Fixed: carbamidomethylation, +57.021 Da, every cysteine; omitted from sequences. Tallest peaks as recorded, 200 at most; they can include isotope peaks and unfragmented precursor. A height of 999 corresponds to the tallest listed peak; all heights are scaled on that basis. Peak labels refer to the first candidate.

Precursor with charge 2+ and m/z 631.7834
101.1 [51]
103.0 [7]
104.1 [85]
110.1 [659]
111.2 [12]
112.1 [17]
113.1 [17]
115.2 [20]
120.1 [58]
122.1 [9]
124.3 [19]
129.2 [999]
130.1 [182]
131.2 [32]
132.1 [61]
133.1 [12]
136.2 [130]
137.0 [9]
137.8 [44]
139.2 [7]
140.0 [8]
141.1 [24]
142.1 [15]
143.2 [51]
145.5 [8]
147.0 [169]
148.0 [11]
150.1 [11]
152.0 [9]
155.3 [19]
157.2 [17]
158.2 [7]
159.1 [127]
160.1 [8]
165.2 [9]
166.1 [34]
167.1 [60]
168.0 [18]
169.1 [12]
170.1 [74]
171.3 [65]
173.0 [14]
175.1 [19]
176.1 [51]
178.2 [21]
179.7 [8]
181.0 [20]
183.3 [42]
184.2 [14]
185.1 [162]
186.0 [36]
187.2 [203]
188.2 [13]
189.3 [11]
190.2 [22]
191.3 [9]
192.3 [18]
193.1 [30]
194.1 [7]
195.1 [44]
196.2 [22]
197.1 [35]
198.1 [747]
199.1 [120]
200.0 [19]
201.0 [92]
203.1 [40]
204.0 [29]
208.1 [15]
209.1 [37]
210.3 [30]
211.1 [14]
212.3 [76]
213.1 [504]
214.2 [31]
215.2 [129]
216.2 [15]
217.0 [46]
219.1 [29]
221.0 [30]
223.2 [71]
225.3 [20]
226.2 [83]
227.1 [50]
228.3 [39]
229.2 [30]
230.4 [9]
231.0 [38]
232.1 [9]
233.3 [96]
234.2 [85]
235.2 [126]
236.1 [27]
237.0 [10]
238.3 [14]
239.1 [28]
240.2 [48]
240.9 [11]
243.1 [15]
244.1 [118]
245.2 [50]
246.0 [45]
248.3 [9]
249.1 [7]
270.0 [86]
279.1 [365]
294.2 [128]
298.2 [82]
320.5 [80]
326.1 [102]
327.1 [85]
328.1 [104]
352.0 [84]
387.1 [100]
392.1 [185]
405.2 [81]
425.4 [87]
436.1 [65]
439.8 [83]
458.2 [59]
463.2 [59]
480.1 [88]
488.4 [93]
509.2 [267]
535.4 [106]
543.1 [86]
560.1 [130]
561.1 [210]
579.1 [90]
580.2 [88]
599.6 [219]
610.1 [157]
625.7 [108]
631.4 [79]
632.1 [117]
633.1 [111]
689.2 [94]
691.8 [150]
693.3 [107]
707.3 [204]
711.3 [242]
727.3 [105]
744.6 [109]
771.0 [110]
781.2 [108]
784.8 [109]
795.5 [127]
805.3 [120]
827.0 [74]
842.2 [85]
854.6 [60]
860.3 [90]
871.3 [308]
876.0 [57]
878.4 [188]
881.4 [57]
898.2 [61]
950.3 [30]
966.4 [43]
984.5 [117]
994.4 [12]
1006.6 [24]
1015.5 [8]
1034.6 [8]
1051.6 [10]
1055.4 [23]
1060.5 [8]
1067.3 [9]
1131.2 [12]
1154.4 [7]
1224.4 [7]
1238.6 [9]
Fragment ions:
* 129.2 = y1-H2O+
* 279.1 = b2+
* 871.3 = y7+
* 509.2 = y4+
* 711.3 = y6+
* 392.1 = b3+
* 147.0 = y1+
* 610.1 = y5+
* 294.2 = y2+
* 984.5 = y8+
* 120.1 = imm F
* 966.4 = y8-H2O+
What it could be: {"MM(+15.99)LCTTSQFK": 0.80, "M(+15.99)MLCTTSQFK": 0.20}
These differ only in where the modification sits.

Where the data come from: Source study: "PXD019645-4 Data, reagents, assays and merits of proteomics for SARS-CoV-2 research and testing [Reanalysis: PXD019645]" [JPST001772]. Proteolysis was carried out with trypsin. The spectra were recorded on Orbitrap Fusion Lumos. Fragment tolerance: 0.5 m/z.